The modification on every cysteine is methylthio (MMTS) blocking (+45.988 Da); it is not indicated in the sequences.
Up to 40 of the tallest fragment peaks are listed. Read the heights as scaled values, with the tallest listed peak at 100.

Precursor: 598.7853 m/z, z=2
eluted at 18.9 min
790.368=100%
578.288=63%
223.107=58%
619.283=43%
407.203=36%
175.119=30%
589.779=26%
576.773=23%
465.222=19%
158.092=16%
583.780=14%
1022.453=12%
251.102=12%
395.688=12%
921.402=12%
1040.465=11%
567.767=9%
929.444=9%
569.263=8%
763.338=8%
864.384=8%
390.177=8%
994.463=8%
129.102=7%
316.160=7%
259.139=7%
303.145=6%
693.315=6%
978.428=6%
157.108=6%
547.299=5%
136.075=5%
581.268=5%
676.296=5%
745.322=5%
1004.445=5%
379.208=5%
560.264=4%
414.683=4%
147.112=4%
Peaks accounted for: 136.075 = imm(Y), 157.108 = y(1)-H2O, 158.092 = y(1)-NH3, 175.119 = y(1), 223.107 = a(2), 251.102 = b(2), 259.139 = y(2)-NH3, 316.160 = y(3)-NH3, 379.208 = a(3), 390.177 = b(3)-NH3, 395.688 = y(8) 2+, 407.203 = b(3), 465.222 = y(9)-NH3 2+, 578.288 = y(6), 589.779 = prec-H2O 2+, 619.283 = b(5), 693.315 = y(7), 745.322 = b(7)-H2O, 763.338 = b(7), 790.368 = y(8), 864.384 = b(8), 921.402 = b(9), 929.444 = y(9)-NH3, 994.463 = a(10), 1004.445 = b(10)-H2O, 1022.453 = b(10)
Rank 1: SYRPDGSTGTR (0.99)
PTMs: none
Calculated mass: 1195.5582 Da
Error: -1.8 ppm
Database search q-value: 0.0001
Stretches of unproven order: S1-Y2, G6-S7

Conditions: Material from Marchantia polymorpha was analysed. Peptides were produced with trypsin as the protease. MS instrument: Orbitrap Exploris 480 | fragmentation: HCD.